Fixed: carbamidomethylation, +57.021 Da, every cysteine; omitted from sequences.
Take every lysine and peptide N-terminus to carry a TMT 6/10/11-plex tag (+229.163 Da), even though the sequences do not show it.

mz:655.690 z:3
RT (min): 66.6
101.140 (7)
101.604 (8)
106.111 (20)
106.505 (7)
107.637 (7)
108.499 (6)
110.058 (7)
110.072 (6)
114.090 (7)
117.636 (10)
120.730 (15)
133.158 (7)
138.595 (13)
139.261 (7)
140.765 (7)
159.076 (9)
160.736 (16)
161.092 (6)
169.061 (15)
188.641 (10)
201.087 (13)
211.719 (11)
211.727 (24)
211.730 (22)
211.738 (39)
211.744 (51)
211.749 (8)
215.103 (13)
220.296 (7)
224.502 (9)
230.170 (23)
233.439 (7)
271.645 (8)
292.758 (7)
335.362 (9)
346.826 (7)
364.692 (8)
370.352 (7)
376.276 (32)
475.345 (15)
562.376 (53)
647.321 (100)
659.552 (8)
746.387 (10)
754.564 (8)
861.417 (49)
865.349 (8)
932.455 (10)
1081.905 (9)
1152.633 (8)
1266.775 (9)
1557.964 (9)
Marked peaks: 188.641: y1^2 | 230.170: whole tag | 376.276: y1 | 475.345: y2 | 562.376: y3 | 647.321: b5 | 746.387: b6 | 861.417: b7 | 932.455: b8
Proposed peptide: GTSGDVDAAEGTISVK
Certainty: 90%
Mods: only the fixed ones | Intensity explained: 38% | Backbone bonds with an ion: 7 of 15 | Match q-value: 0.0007 | Taxon: Drosophila melanogaster | Residues whose order the peaks leave open: G1-D5, A9-I13

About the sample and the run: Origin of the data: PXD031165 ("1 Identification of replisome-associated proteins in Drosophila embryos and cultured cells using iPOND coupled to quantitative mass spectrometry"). Sample organism: Drosophila melanogaster. Recorded for this sample: material: whole embryos; time: 3-5 h after egg laying (post-MZT); extract: iPOND streptavidin pull-down of EdU-labelled nascent chromatin; multiplexed conditions: EdU pulse and thymidine chase replicates. Protease used: trypsin. For these spectra the fragmentation method was HCD.